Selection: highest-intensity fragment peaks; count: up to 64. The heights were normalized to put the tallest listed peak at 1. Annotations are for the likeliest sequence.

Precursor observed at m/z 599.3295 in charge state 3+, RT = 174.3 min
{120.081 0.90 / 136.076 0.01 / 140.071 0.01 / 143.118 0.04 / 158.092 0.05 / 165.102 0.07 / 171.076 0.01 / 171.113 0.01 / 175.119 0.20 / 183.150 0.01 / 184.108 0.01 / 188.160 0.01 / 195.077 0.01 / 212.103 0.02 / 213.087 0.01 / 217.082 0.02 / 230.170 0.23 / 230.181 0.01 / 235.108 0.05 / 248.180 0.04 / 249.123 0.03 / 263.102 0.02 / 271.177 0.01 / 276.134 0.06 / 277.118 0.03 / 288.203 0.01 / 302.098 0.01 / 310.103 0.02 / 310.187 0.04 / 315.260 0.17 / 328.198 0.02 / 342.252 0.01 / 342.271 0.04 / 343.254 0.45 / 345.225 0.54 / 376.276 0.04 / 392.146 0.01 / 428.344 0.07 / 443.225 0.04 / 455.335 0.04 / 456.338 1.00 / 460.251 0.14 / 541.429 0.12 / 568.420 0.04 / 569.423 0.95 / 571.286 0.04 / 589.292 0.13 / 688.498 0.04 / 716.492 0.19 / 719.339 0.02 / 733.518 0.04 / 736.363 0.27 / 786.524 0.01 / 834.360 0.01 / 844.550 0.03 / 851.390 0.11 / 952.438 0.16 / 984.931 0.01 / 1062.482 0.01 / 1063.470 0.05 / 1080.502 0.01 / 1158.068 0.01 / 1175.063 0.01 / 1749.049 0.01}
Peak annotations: {"y1": 175.119, "y2": 288.203, "y3": 345.225, "y4": 460.251, "y5": 589.292, "y6": 736.363, "y7": 851.390, "y8": 952.438, "y9": 1080.502, "b1": 343.254, "b2": 456.338, "b3": 569.423, "b4": 716.492, "b5": 844.550, "y1-NH3": 158.092, "y2-NH3": 271.177, "y3-NH3": 328.198, "y4-NH3": 443.225, "y5-H2O": 571.286, "y6-NH3": 719.339, "y7-NH3": 834.360, "y9-H2O": 1062.482, "y9-NH3": 1063.470, "a1": 315.260, "a2": 428.344, "a3": 541.429, "a4": 688.498, "int. GI-CO": 143.118, "int. GI": 171.113, "int. TD": 217.082, "int. DF-CO": 235.108, "int. FE-CO": 249.123, "int. DF": 263.102, "int. FQ": 276.134, "int. FE": 277.118, "int. EDG": 302.098, "int. DFE": 392.146, "immonium F": 120.081, "intact tag": 230.170}
Match: [TMT6plex]-ILIFQTDFEDGIR (confidence 99%)
Modifications: a TMT 6/10/11-plex tag on the N-terminus | Elemental formula: C80[13C]4H131N18[15N]O24 | Theoretical neutral mass: 1794.9719 Da | Mass error: -2.9 ppm | Matched intensity: 92% | Bond coverage: 12 of 12 | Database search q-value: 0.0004 | Measured neutral mass: 1794.967 Da | Residues the ladder does not order: none

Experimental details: Species: Homo sapiens. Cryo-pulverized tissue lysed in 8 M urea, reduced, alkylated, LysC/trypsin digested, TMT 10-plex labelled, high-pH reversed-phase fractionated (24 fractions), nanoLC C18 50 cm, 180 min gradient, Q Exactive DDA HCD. Sample conditions: material: lung tissue; clinical group: never-smoker lung adenocarcinoma without EGFR or ALK alteration; extract: tryptic peptides, high-pH reversed-phase fraction, global proteome; fraction: 16. Digested with trypsin. Spectra were acquired by HCD fragmentation; the instrument was Q Exactive.